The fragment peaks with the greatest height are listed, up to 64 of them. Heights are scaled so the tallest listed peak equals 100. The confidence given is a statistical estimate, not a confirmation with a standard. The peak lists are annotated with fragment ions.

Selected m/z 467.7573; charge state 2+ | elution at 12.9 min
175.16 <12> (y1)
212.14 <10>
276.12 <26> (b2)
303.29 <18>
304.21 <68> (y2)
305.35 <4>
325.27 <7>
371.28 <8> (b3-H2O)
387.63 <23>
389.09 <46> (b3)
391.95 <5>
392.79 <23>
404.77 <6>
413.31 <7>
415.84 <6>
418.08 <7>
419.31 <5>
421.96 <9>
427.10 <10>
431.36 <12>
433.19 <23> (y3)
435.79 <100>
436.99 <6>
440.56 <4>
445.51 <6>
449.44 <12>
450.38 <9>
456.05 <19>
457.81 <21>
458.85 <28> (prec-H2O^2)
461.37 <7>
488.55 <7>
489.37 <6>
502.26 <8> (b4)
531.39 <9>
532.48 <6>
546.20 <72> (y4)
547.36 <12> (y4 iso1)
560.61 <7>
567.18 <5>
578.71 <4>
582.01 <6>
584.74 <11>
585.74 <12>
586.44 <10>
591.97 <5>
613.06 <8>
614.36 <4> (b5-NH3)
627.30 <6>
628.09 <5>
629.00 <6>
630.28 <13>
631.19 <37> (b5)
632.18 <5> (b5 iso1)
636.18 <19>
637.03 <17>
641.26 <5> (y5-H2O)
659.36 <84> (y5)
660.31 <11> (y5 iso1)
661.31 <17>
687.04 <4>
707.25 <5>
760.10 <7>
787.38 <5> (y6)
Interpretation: M(ox)KLLEER
P(correct): 99%
PTMs: oxidation on M1; Chemical formula: C39H71N11O13S; Monoisotopic mass: 933.4954 Da; Mass error: +5.0 ppm; Intensity explained: 46%; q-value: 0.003; Precursor neutral mass: 933.500 Da; Order taken from the database: none

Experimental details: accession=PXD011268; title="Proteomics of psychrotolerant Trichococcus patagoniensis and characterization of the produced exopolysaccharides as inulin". This sample is of Trichococcus patagoniensis origin. Experimental condition: strain: DSM 18806T; material: cells; treatment: growth at 0 °C; extract: French press lysate, in-gel tryptic digest; fraction: gel slice d. Proteins were subjected to digestion with trypsin. Acquisition: CID on LTQ Orbitrap. Fragments were measured at unit resolution, so match them within 0.5 m/z.